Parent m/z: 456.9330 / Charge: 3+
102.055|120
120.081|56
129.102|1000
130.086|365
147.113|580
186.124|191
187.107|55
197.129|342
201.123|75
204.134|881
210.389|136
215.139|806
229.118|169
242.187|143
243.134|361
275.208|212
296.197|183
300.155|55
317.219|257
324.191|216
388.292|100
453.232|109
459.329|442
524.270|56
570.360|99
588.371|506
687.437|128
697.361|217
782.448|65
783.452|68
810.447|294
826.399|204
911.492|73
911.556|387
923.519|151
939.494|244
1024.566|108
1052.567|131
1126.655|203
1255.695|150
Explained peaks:
- y1, 147.11
- y2, 204.13
- y3, 317.22
- y10, 1126.66
- y11, 1255.70
- b2, 243.13
- b8, 939.49
- b9, 1052.57
- y1-H2O, 129.10
- y1-NH3, 130.09
- y2-H2O, 186.12
- y2-NH3, 187.11
- a2, 215.14
- a8, 911.49
- Imm-E, 102.06
Suggested sequence: IEITRPDNIIGK (99%)
Mods: none
Intensity explained: 54%
Bonds covered: 6 of 11
Protein match: Type III pantothenate kinase (coaX, P37564)
Position in protein: 171-182
Observed mass: 1367.777 Da
Residues whose order the peaks leave open: I3-N8

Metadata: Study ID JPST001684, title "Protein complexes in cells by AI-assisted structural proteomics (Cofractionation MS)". The biological source of the sample is Bacillus subtilis subsp. subtilis str. 168. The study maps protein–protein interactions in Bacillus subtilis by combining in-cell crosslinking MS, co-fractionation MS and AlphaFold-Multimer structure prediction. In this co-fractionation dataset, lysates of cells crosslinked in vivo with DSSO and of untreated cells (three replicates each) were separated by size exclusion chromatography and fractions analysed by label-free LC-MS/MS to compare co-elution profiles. Conditions of this sample: strain: 168. The proteins were cleaved with trypsin. The instrument was Q Exactive.